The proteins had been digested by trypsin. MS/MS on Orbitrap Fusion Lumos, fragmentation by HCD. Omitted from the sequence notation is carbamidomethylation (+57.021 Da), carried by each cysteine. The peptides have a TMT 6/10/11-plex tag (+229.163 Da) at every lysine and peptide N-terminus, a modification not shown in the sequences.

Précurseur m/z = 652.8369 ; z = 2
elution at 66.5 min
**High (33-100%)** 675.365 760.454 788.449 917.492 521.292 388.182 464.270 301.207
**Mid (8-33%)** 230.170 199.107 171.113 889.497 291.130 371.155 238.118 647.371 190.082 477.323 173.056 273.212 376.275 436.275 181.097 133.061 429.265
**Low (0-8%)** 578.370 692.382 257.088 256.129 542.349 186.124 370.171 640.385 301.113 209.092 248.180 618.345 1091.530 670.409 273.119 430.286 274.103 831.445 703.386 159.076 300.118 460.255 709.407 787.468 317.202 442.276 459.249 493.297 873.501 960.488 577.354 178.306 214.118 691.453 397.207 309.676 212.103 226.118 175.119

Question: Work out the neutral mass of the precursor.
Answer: With 1.00728 as the proton mass, (m/z − 1.00728) × 2 = 1303.659 Da.

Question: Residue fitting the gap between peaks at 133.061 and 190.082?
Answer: The residue mass of glycine (G) is 57.021, which matches the gap of 57.021.

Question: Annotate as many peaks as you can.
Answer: 675.365 (b5) | 760.454 (a6) | 788.449 (b6) | 917.492 (b7) | 521.292 (b3) | 388.182 (y4) | 464.270 (b2) | 301.207 (b1) | 230.170 (intact tag) | 199.107 (int(PT)) | 171.113 (int(GI)) | 889.497 (a7) | 291.130 (y3) | 371.155 (y4-NH3) | 238.118 (int(PTG-H2O)) | 647.371 (a5) | 190.082 (y2) | 173.056 (y2-NH3) | 273.212 (a1) | 436.275 (a2) | 181.097 (int(PT-H2O)) | 133.061 (y1) | 256.129 (int(PTG)) | 370.171 (y4-H2O) | 618.345 (b4) | 273.119 (y3-H2O) | 274.103 (y3-NH3) | 159.076 (int(TG)) | 493.297 (a3) | 397.207 (int(PGIE)) | 212.103 (int(GPG))

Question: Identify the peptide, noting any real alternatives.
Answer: AYGPGIEPTGN [high]

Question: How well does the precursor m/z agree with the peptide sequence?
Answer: theoretical_mz=652.8378; error=-1.4 ppm.

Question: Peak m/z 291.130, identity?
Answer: m/z: 291.130 | Ion: y3 | Description: the last 3 residues (TGN), charge 1+

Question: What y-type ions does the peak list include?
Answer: y1, y2, y3 and y4.